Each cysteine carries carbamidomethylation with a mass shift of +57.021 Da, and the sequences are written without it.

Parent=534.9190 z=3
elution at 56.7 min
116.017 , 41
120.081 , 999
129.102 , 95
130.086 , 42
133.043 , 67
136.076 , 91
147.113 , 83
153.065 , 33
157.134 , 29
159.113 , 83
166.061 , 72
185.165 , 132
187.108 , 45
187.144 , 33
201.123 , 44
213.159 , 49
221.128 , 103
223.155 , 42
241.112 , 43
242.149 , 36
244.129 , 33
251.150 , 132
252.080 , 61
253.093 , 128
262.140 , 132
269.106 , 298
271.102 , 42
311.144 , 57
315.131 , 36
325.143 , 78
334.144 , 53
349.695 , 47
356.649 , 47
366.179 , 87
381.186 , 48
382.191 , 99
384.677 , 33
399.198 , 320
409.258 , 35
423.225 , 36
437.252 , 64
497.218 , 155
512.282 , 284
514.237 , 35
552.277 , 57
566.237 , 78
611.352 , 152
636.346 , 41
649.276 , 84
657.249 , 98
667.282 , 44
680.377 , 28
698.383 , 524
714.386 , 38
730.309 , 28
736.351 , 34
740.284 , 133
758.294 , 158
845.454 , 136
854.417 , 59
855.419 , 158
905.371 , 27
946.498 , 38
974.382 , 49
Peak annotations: y1 (147.11) | y2 (262.14) | y3 (399.20) | y4 (512.28) | y5 (611.35) | y6 (698.38) | y6^2 (349.70) | y7 (845.45) | y7^2 (423.23) | y8 (946.50) | y12^2 (736.35) | b2 (269.11) | b3 (382.19) | b4 (497.22) | b5 (657.25) | b6 (758.29) | b7 (905.37) | y1-H2O (129.10) | y1-NH3 (130.09) | y2-H2O (244.13) | y3-H2O (381.19) | y6-H2O (680.38) | b6-H2O (740.28) | b8-H2O (974.38) | a2 (241.11) | internal SV-CO (159.11) | internal VL-CO (185.17) | internal SV (187.11) | internal VL (213.16) | internal HL-CO (223.16) | internal HL (251.15) | internal HD (253.09) | internal HLD (366.18) | internal SVLH (437.25) | imm F (120.08) | imm C(cam) (133.04)
Peptide call: MHLDCTFSVLHDK
How sure: near certain
Mods: only the fixed ones
Precursor mass error: +1.3 ppm
Matched intensity: 76%
Backbone bonds with an ion: 12 of 12
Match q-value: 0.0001
Protein: Arginine deiminase (GL50803_00112103, E2RU36)
Residues: 279-291
Neutral mass: 1601.735 Da

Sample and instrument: Organism of origin: Giardia lamblia ATCC 50803. Sample details: material: trophozoite cells; medium: TYI-S-33; strain: WB-C6; genotype: parental, metronidazole sensitive. Proteins were subjected to digestion with trypsin. Data were collected with HCD fragmentation on Q Exactive Plus.